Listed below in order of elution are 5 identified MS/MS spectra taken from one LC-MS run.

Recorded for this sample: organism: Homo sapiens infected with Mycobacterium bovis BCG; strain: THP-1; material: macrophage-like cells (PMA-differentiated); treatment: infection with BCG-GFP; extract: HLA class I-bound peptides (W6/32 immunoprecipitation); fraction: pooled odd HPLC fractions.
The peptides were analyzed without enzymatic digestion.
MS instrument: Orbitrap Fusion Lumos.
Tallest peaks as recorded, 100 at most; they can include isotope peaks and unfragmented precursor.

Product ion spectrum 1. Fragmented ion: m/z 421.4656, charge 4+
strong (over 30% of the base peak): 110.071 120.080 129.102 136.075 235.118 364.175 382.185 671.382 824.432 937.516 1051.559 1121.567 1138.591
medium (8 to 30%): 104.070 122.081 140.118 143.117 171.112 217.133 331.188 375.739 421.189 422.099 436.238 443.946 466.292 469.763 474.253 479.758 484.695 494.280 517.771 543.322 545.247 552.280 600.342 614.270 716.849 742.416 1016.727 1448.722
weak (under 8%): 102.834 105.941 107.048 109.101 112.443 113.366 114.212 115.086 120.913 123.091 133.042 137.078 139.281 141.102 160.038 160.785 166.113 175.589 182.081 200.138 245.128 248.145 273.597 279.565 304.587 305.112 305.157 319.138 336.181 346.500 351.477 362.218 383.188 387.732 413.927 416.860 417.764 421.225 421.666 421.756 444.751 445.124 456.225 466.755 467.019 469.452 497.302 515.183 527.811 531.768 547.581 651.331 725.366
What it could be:
1) HPFYSNISKDRRY (99%)
Fragment annotation: 824.432 y6; 136.075 imm Y; 364.175 b3-H2O; 1138.591 y9; 1051.559 y8; 235.118 b2; 382.185 b3; 1121.567 y9-NH3; 120.080 imm F; 937.516 y7; 110.071 imm H; 1448.722 y11; 494.280 y3; 517.771 y8-NH3 2+; 614.270 b5-H2O; 545.247 b4; 217.133 PF-CO internal; 651.331 y10 2+; 245.128 PF internal; 182.081 y1; 305.157 y4 2+; 137.078 imm Y 13C; 383.188 b3 13C

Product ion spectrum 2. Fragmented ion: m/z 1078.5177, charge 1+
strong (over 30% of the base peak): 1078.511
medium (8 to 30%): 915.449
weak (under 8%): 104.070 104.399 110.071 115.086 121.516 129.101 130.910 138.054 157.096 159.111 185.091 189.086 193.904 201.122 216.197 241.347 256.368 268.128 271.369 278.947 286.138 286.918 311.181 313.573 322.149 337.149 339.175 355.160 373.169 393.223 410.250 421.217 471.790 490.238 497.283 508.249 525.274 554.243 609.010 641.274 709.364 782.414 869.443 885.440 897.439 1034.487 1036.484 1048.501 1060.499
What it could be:
1) [-17.0265]-QARVSPSTSY (99%)
Fragment annotation: 1078.511 precursor; 1060.499 precursor-H2O; 554.243 y5; 508.249 b5-NH3; 897.439 b9; 641.274 y6; 339.175 b3; 525.274 b5; 373.169 SPST internal; 268.128 PST-H2O internal; 869.443 a9; 286.138 PST internal; 497.283 a5; 709.364 b7; 311.181 a3

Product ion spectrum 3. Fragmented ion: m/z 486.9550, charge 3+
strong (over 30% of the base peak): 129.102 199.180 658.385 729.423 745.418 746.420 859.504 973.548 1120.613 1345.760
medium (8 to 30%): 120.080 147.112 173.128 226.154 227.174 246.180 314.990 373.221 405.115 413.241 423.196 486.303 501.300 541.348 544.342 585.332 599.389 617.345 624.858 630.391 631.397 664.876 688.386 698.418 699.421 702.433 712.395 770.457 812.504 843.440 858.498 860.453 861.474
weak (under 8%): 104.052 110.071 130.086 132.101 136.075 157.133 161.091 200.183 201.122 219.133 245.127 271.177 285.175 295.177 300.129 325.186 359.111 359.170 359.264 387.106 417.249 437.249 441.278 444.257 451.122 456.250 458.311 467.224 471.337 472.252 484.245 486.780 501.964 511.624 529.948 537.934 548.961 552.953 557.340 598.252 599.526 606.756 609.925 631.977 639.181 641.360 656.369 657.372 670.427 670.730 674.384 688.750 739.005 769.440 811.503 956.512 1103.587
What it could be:
1) IPKFLMANGQLVK (99%)
Fragment annotation: 1120.613 y10; 129.102 y1-H2O; 1345.760 y12; 729.423 y7; 658.385 y6; 973.548 y9; 544.342 y5; 617.345 PKFLM internal; 624.858 y11 2+; 120.080 imm F; 486.303 PKFL internal; 712.395 y7-NH3; 599.389 b5; 147.112 y1; 373.221 PKF internal; 246.180 y2; 843.440 y8-NH3; 664.876 y12-NH3 2+; 688.386 PKFLMA internal; 130.086 y1-NH3; 641.360 y6-NH3; 104.052 imm M; 359.264 y3; 1103.587 y10-NH3; 956.512 y9-NH3; 300.129 NGQ internal
Probable second peptide in the scan: ILDSRLIAA, 2+, precursor 486.30. Ions: 161.091 y2; 227.174 b2; 585.332 b5; 630.391 y6; 698.418 b6; 745.418 y7; 811.503 b7; 858.498 y8

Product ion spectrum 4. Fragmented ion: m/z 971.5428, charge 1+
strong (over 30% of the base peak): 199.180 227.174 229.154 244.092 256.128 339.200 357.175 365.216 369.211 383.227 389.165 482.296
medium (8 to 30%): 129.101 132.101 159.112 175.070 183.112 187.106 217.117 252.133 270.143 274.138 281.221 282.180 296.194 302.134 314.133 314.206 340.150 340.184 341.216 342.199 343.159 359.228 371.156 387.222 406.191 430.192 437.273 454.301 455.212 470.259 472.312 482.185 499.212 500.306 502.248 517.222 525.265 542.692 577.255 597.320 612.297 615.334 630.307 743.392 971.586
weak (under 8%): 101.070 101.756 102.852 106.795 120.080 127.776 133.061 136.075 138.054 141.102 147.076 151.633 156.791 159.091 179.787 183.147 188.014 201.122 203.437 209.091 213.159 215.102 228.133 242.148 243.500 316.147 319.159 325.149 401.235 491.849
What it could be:
1) LLSSVDQPL (99%)
Fragment annotation: 229.154 y2; 383.227 b4-H2O; 389.165 SSVD internal; 199.180 a2; 227.174 b2; 256.128 SSV-H2O internal; 339.200 y3-H2O; 482.296 b5-H2O; 343.159 VDQ internal; 615.334 b6; 314.206 b3; 472.312 a5; 274.138 SSV internal; 132.101 y1; 500.306 b5; 387.222 LSSV internal; 430.192 SVDQ internal; 302.134 SVD internal; 597.320 b6-H2O; 455.212 y4-NH3; 743.392 b7; 401.235 b4; 101.070 imm Q

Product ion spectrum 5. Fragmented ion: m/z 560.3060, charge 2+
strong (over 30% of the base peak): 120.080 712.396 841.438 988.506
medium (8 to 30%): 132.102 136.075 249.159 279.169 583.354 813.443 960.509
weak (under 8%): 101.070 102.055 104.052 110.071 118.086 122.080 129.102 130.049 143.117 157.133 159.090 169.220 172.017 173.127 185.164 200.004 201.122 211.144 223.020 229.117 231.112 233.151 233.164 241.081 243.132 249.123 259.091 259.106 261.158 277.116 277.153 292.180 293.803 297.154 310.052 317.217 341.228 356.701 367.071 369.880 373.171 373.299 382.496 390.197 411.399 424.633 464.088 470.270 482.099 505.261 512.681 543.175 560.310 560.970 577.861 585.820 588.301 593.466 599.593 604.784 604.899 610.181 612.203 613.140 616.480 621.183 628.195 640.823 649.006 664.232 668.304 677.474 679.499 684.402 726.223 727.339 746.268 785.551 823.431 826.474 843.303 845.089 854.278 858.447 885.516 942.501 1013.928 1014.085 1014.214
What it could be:
1) RLAELEEFI (90%)
Fragment annotation: 841.438 b7; 988.506 b8; 120.080 imm F; 712.396 b6; 813.443 a7; 960.509 a8; 279.169 y2; 583.354 b5; 132.102 y1; 470.270 b4; 102.055 imm E; 684.402 a6; 823.431 b7-H2O; 259.091 EE internal; 249.123 EF-CO internal; 243.132 EL internal; 261.158 y2-H2O; 356.701 b6 2+; 277.116 EF internal; 292.180 b5 2+; 241.081 EE-H2O internal; 390.197 y3-H2O; 259.106 EF-H2O internal; 341.228 b3